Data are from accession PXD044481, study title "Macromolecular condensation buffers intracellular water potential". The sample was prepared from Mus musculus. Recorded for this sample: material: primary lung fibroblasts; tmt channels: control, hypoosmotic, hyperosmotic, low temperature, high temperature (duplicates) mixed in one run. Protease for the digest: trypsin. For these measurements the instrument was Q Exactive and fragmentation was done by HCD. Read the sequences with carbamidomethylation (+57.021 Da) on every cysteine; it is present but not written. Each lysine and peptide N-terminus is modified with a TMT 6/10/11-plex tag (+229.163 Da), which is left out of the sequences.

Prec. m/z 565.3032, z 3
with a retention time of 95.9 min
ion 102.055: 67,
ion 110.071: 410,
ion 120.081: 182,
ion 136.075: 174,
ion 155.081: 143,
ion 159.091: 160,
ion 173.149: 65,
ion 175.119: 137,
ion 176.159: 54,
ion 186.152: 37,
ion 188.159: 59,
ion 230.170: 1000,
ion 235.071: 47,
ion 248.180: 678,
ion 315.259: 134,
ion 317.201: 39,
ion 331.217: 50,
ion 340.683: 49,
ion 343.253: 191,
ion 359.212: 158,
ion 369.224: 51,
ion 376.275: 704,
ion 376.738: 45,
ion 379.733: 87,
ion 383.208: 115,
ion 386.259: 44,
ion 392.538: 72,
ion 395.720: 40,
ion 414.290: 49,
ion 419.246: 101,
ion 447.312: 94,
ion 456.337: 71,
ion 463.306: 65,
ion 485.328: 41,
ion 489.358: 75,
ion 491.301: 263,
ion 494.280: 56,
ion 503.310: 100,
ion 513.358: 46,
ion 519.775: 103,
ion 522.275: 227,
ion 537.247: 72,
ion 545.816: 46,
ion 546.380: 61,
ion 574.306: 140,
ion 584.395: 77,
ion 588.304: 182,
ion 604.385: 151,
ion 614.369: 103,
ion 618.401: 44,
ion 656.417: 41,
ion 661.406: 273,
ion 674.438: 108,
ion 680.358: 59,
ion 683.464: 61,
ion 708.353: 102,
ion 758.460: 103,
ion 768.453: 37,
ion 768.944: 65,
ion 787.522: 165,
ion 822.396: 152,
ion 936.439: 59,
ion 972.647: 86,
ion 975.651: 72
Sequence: EYWNNPGLDK
Conf.: high, 99%
Other candidates: n/a
PTMs: only the fixed ones
Chemical formula: C72[13C]8H118N16[15N]2O22
Bond coverage: 9 of 9
Precursor neutral mass: 1692.888 Da
Order not fixed by the main ion series: none
Annotated peaks:
102.055 imm E
136.075 imm Y
159.091 imm W
230.170 tag ion
331.217 a1
359.212 b1
376.275 y1
379.733 y5^2
491.301 y2
494.280 a2
522.275 b2
604.385 y3
661.406 y4
680.358 a3
708.353 b3
758.460 y5
822.396 b4
936.439 b5